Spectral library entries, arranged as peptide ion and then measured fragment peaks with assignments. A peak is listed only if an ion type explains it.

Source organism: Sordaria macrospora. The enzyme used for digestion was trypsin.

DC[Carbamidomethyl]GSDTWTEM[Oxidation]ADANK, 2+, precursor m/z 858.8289
129.102;21 "y1-H2O"
147.112;9 "y1"
248.069;20 "a2"
261.155;19 "y2"
276.064;55 "b2"
332.192;24 "y3"
333.086;22 "b3"
402.107;10 "b4-H2O"
420.117;22 "b4"
447.219;23 "y4"
518.257;31 "y5"
535.144;16 "b5"
601.292;15 "y6-CH4SO"
618.182;18 "b6-H2O"
636.192;19 "b6"
665.291;33 "y6"
730.336;11 "y7-CH4SO"
794.335;38 "y7"
804.257;11 "b7-H2O"
831.384;47 "y8-CH4SO"
895.379;100 "y8"
1017.460;34 "y9-CH4SO"
1063.441;8 "y9-H2O"
1081.461;71 "y9"
1118.508;22 "y10-CH4SO"
1182.505;39 "y10"
1233.528;15 "y11-CH4SO"
1297.543;26 "y11"
1377.588;32 "y13-CH4SO"
1384.553;16 "y12"
1441.584;42 "y13"
Probability: 99%

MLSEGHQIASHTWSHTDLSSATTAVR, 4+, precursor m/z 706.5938
195.087;4 "internal GH"
217.137;100 "a2"
245.132;20 "b2"
345.225;7 "y3"
411.163;6 "internal SEGH"
446.273;14 "y4"
547.323;30 "y5"
618.359;22 "y6"
792.422;58 "y8"
860.409;8 "y24+++"
905.512;23 "y9"
959.924;4 "b17++"
1020.527;37 "y10"
1121.580;27 "y11"
1258.623;8 "y12"
1345.650;11 "y13"
1565.696;8 "b14"
1632.792;7 "y15"
1918.854;31 "b17"
1927.913;19 "y18"
2151.019;13 "y20-H2O"
2169.025;18 "y20"
Probability: 99%

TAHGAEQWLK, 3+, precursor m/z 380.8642
84.045;41 "immonium E-H2O"
84.081;37 "immonium K-NH3"
86.097;46 "immonium L/I"
101.071;15 "immonium Q"
102.055;11 "immonium E"
110.072;18 "immonium H"
129.102;100 "y1-H2O"
130.086;29 "y1-NH3"
145.097;4 "a2"
147.112;45 "y1"
159.092;25 "immonium W"
260.198;17 "y2"
266.124;5 "internal AHG"
349.159;4 "b4-H2O"
367.172;9 "b4"
438.207;14 "b5"
446.275;14 "y3"
557.307;16 "y4-NH3"
567.250;8 "b6"
Probability: 99%

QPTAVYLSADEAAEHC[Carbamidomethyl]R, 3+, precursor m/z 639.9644
145.097;8 "internal TA-CO"
173.092;14 "internal TA"
175.119;7 "y1"
208.108;11 "b2-H2O"
209.092;11 "b2-NH3"
236.607;8 "y3++"
245.077;9 "internal DE"
274.103;12 "internal SAD"
310.139;33 "b3-NH3"
335.152;17 "y2"
381.176;54 "b4-NH3"
472.208;37 "y3"
479.260;19 "b5-H2O"
480.249;19 "b5-NH3"
601.250;33 "y4"
642.320;33 "b6-H2O"
672.289;63 "y5"
743.327;60 "y6"
755.409;17 "b7-H2O"
854.350;8 "y7-H2O"
872.365;45 "y7"
987.393;61 "y8"
1028.512;17 "b10-H2O"
1058.429;33 "y9"
1145.461;100 "y10"
1258.542;9 "y11"
1520.673;8 "y13"
Probability: 99%